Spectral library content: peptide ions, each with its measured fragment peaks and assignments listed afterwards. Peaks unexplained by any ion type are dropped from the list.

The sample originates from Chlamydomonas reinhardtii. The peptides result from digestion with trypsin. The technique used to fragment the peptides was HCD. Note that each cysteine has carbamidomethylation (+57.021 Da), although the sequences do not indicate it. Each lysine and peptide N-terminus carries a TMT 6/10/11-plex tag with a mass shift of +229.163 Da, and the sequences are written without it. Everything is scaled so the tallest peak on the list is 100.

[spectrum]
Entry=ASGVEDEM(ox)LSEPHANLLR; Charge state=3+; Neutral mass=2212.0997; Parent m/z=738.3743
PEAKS
ion 110.071: 17 H immonium
ion 158.092: 5 y1-NH3+
ion 175.118: 31 y1+
ion 199.070: 5 int(SE-H2O)
ion 207.123: 10 int(PH-CO)
ion 217.081: 6 int(SE)
ion 227.065: 8 int(ED-H2O)
ion 230.169: 23 cleaved tag
ion 235.118: 25 int(PH)
ion 245.076: 23 int(ED)
ion 259.073: 5 int(EM(ox)-H2O)
ion 273.211: 6 a1+
ion 277.084: 9 int(EM(ox))
ion 288.202: 4 y2+
ion 301.206: 13 b1+
ion 362.215: 24 y6++
ion 388.237: 8 b2+
ion 392.110: 5 int(DEM(ox))
ion 410.741: 22 y7++
ion 420.196: 5 int(PHAN)
ion 445.259: 21 b3+
ion 498.300: 4 y4-NH3+
ion 515.327: 14 y4+
ion 516.332: 16 a4+
ion 533.280: 6 int(PHANL)
ion 544.327: 49 b4+
ion 586.364: 39 y5+
ion 645.374: 6 a5+
ion 646.364: 5 int(PHANLL)
ion 673.368: 45 b5+
ion 723.422: 18 y6+
ion 770.384: 5 b6-H2O+
ion 788.395: 75 b6+
ion 803.448: 10 y7-NH3+
ion 820.475: 100 y7+
ion 889.441: 11 a7+
ion 899.427: 4 b7-H2O+
ion 917.437: 60 b7+
ion 931.513: 6 y8-H2O+
ion 949.517: 15 y8+
ion 1000.471: 19 b8-CH4SO+
ion 1036.549: 36 y9+
ion 1064.472: 12 b8+
ion 1149.635: 10 y10+
Assignment confidence: 99%

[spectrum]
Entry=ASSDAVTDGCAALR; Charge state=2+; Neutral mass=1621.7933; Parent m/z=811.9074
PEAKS
ion 112.086: 7 R-NH3 immonium
ion 133.042: 4 C(cam) immonium
ion 158.092: 14 y1-NH3+
ion 175.118: 80 y1+
ion 230.169: 100 cleaved tag
ion 271.176: 8 y2-NH3+
ion 273.211: 13 a1+
ion 301.206: 22 b1+
ion 342.210: 3 y3-NH3+
ion 360.242: 4 a2+
ion 388.237: 7 b2+
ion 590.296: 35 b4+
ion 647.327: 71 y6+
ion 661.333: 22 b5+
ion 760.399: 20 b6+
ion 861.448: 4 b7+
ion 863.401: 6 y8+
ion 976.475: 11 b8+
ion 1033.505: 16 b9+
ion 1448.670: 20 b13+
Assignment confidence: 99%